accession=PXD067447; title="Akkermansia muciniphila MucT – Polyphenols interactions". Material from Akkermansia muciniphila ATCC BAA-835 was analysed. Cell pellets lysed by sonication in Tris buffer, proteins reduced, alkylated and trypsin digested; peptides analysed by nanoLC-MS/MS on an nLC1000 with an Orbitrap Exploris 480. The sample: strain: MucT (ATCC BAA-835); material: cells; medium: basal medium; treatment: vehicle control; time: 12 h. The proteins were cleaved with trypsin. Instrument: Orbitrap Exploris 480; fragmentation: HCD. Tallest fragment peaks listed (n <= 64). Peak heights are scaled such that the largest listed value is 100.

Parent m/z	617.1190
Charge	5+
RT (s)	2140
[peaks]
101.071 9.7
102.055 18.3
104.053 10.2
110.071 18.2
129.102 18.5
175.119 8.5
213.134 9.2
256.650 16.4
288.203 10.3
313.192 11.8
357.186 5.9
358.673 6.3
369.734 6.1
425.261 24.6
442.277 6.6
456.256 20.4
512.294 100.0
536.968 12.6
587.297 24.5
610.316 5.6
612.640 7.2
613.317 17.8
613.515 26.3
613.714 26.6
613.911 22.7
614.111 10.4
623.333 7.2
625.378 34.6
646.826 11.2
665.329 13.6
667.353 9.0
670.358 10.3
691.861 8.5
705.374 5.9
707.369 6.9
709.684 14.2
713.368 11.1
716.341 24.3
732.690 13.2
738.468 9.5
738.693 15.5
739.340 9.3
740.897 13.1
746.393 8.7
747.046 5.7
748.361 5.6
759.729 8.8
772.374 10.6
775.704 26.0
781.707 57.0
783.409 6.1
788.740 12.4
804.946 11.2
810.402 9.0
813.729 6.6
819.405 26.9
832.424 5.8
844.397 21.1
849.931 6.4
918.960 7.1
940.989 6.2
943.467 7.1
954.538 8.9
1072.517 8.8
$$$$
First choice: RAEVMEQVEKEIQQHYQSELISHIR at M+1
Confidence in the match: good
Close rivals: RAEVMEQVEKEIQEHYQSELISHIR (speculative)
Elemental formula: C132H214N40O43S
Explained intensity: 76%
Cleavages seen: 19 of 24
Order not shown by the fragments: R1-E3, I12-Q14, Y16-Q17
Labelled peaks, taking the likeliest candidate:
512.294  y4
781.707  b19(3+)
625.378  y5
819.405  b20(3+)
613.714  p-17(5+) M+1
613.515  p-17(5+)
425.261  y3
587.297  b5
716.341  b6
613.911  p-17(5+) M+2
844.397  b7
456.256  b4
102.055  E immonium
110.071  H immonium
613.317  p-18(5+)
256.650  y4(2+)
738.693  b18(3+)
709.684  b17(3+)
665.329  b11(2+)
313.192  y5(2+)
713.368  y17(3+)
614.111  p-17(5+) M+3
288.203  y2
670.358  y16(3+)
104.053  M immonium
101.071  Q immonium
738.468  y6
213.134  y3(2+)
954.538  y8
1072.517  b9
746.393  y18(3+)
691.861  y11(2+)
175.119  y1
612.640  b15(3+)
623.333  y10(2+)
943.467  b8
849.931  b14(2+)
358.673  b6(2+)
940.989  y15(2+)
369.734  y6(2+)
357.186  b3